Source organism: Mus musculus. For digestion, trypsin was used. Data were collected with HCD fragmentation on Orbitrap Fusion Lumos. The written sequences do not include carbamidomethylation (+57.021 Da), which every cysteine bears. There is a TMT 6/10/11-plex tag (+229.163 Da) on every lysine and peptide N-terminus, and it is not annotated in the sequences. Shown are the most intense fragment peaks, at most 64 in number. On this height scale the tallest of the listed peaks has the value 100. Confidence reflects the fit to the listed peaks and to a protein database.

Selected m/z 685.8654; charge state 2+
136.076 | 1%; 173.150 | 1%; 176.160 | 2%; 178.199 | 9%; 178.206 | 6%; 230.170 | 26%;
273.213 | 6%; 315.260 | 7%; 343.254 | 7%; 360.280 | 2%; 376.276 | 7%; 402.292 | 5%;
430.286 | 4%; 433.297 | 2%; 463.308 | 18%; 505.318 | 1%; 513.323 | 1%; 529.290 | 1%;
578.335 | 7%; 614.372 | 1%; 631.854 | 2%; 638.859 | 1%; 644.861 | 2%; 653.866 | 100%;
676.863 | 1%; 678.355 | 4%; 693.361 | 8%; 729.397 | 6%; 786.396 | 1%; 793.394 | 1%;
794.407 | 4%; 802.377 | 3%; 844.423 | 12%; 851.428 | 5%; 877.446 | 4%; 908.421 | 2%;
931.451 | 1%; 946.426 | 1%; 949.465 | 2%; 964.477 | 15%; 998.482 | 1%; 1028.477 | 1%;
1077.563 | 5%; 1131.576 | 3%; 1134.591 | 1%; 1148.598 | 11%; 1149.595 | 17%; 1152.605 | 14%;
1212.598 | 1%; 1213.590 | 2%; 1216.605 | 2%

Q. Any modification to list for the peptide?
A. Yes, it has oxidation on M3.

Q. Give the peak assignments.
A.
* 230.170 = whole tag
* 315.260 = a1
* 343.254 = b1
* 376.276 = y1
* 402.292 = a2
* 430.286 = b2
* 463.308 = y2
* 513.323 = b3-CH4SO
* 578.335 = y3
* 614.372 = b4-CH4SO
* 653.866 = p-CH4SO++
* 676.863 = p-H2O++
* 693.361 = y4
* 729.397 = b5-CH4SO
* 793.394 = b5
* 794.407 = y5
* 844.423 = b6-CH4SO
* 877.446 = y6-CH4SO
* 908.421 = b6
* 931.451 = b7-CH4SO
* 964.477 = y7-CH4SO
* 1028.477 = y7

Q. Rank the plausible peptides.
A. LSM[Oxidation]TDDSK - near certain, 99%

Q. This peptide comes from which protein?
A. Dual E2 ubiquitin-conjugating enzyme/E3 ubiquitin-protein ligase BIRC6 (Birc6, O88738), residues 3600 to 3607.

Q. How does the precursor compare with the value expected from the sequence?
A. That is an error of -0.2 ppm, since the calculated m/z is 685.8655.

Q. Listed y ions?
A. y1, y2, y3, y4, y5 and y7.